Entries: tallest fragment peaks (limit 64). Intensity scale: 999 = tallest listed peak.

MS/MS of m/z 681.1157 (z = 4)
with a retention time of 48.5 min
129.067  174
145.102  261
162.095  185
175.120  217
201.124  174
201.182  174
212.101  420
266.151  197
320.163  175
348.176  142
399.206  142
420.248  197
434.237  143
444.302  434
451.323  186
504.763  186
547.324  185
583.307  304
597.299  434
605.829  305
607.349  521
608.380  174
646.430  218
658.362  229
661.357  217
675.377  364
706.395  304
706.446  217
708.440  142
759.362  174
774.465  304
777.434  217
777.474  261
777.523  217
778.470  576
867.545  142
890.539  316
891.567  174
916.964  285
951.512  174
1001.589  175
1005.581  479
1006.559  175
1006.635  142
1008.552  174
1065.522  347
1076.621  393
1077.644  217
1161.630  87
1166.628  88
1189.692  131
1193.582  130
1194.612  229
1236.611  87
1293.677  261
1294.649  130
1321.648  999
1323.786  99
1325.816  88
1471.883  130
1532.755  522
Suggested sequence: [iTRAQ8plex]-DRPFMGGQQPNLADLAVYGVLR [near certain]
Molecular formula: C114[13C]7H193N34[15N]O34S | Explained intensity: 37% | Backbone bonds with an ion: 13 of 21 | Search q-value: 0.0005 | Protein match: Prostaglandin E synthase 2 (PTGES2, A0ABI7YMH3) | Protein positions: 344-365 | Neutral mass: 2720.434 Da
Annotated peaks: 1321.648 -> b9, 1532.755 -> b11, 607.349 -> y5, 1005.581 -> y9, 444.302 -> y4, 597.299 -> b8²⁺, 1076.621 -> y10, 890.539 -> y8, 777.474 -> y7, 175.120 -> y1, 420.248 -> b1, 504.763 -> b6²⁺, 320.163 -> int(VYG), 951.512 -> b5, 1189.692 -> y11, 1193.582 -> b8

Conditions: The sample material stems from Felis catus. Recorded for this sample: time: 7 days post-infection. Digestion: trypsin. Measurements were performed with TripleTOF 5600 as the instrument.